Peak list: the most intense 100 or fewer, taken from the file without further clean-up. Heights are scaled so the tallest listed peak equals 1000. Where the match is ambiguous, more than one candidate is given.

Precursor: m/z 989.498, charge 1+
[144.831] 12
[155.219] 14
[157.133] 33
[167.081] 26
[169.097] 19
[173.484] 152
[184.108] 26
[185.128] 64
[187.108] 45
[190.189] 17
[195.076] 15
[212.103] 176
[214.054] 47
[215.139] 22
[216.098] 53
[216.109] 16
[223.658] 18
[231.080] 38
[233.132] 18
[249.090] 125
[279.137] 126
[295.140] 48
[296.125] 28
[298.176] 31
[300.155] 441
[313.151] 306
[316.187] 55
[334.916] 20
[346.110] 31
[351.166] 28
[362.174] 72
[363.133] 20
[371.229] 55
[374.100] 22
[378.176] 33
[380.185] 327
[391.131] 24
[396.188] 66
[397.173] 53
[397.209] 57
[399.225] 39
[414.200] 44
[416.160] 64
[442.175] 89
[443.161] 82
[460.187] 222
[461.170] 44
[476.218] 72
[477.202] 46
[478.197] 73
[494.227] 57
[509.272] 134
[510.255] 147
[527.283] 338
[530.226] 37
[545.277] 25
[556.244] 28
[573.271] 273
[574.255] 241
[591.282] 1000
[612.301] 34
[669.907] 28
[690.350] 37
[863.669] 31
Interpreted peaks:
279.137 → y2
380.185 → y3
494.227 → y4
591.282 → y5
690.350 → y6
185.128 → b2
300.155 → b3
399.225 → b4
215.139 → y2-CH4SO
316.187 → y3-CH4SO
362.174 → y3-H2O
476.218 → y4-H2O
477.202 → y4-NH3
527.283 → y5-CH4SO
573.271 → y5-H2O
574.255 → y5-NH3
157.133 → a2
371.229 → a4
184.108 → PN-CO internal
212.103 → PN internal
216.098 → NT internal
231.080 → TM[+15.9949]-H2O internal
249.090 → TM[+15.9949] internal
295.140 → PNT-H2O internal
313.151 → PNT internal
363.133 → NTM[+15.9949] internal
460.187 → PNTM[+15.9949] internal
Rank 1: ALDVPNTM[+15.9949]L (very strong, 99%)
Mods: oxidation on M8 | Elemental formula: C42H72N10O15S | Share of listed intensity explained: 72% | Cleavages seen: 6 of 8 | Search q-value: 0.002 | Taxon: Homo sapiens | Residues whose order the peaks leave open: A1-L2, M8-L9

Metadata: Material from Homo sapiens was analysed. Conditions of this sample: run type: fraction series; strain: SK-N-MC expressing HLA-A*02:01; material: cells; health: Ewing sarcoma; treatment: untreated; extract: HLA class I peptides (bb7.2 immunoprecipitation); fraction: 2. The spectra come from peptides that were not subjected to protease digestion. MS instrument: Orbitrap Fusion.